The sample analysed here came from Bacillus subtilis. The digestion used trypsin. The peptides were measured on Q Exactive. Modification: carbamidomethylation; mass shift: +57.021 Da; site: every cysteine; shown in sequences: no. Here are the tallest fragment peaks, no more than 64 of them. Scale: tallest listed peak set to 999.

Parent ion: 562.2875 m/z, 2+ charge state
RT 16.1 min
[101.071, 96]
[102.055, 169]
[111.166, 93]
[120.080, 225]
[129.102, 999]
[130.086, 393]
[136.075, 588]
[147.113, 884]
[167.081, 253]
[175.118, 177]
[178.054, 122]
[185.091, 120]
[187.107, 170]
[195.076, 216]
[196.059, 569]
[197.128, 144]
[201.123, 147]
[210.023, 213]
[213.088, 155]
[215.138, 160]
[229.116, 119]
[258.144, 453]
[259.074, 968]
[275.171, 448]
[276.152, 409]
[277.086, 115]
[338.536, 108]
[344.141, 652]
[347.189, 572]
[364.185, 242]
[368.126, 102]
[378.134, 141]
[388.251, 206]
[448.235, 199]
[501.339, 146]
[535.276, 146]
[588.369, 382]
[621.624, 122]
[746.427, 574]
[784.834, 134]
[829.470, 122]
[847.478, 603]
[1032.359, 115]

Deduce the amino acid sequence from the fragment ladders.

For precursor m/z 562.2875 and charge 2+: neutral mass 1122.560 Da.

y ions read from the C-terminal end; the starting point is water plus a proton (19.018):
y1 147.113: +128.095 = K
y2 275.171: +128.058 = Q
y3 388.251: +113.080 = L/I
y4 501.339: +113.088 = L/I
y5 588.369: +87.030 = S
y7 746.427: +158.058 = possibly A + S, or G + T (order not shown)
y8 847.478: +101.051 = T
Gap from the last y ion to MH+: 276.09 = possibly E + M(+15.99) (order not shown)

From the N-terminus, the b series, with one proton (1.007) as its origin:
b2 277.086: +276.079 = possibly E + M(+15.99) (order not shown)
b3 378.134: +101.048 = T

These steps get as far as [276.079]T[158.058]SLLQK, leaving the gaps open. Read L as L or I.

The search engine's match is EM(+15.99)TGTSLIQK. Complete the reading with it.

Gap 276.079 -> EM(+15.99) (276.078)
Gap 158.058 -> GT (158.069)
The whole peptide comes to 1122.559 Da, against 1122.560 measured.

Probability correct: 99%
Fragment annotation: 101.071 = Q immonium | 102.055 = a_1 | 129.102 = y_1-H2O | 130.086 = y_1-NH3 | 147.113 = y_1 | 201.123 = int. SL | 213.088 = b_2-CH4SO | 258.144 = y_2-NH3 | 259.074 = b_2-H2O | 275.171 = y_2 | 277.086 = b_2 | 378.134 = b_3 | 388.251 = y_3 | 501.339 = y_4 | 588.369 = y_5 | 746.427 = y_7 | 829.470 = y_8-H2O | 847.478 = y_8